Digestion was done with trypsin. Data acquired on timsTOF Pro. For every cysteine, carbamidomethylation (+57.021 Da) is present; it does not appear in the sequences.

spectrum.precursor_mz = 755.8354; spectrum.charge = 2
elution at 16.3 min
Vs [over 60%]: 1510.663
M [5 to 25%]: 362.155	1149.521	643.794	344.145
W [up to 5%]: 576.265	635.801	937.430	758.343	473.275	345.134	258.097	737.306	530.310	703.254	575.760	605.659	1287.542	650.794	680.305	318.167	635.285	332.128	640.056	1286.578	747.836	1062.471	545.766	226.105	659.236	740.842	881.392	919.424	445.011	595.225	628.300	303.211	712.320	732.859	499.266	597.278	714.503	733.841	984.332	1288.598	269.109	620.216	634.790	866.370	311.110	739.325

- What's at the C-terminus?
  R = arginine.

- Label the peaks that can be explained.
  344.145 → b3-18
362.155 → b3
473.275 → y4
530.310 → y5
620.216 → PDYED internal
628.300 → y6-17
634.790 → y11-18^2
635.285 → y11-17^2
643.794 → y11^2
712.320 → y12^2
737.306 → b6
919.424 → y8-18
937.430 → y8
1149.521 → y10
1286.578 → y11
1510.663 → precursor

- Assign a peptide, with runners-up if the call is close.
  SHHPDYEDGGQLR
ID confidence: 0.99

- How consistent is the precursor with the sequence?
  Theoretical m/z 755.8371; mass error -2.3 ppm.

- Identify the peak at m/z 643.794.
  The peak at m/z 643.794 belongs to y11^2, i.e. the last 11 residues (HPDYEDGGQLR), charge 2+.

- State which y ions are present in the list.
  y4, y5, y8, y10, y11 and y12.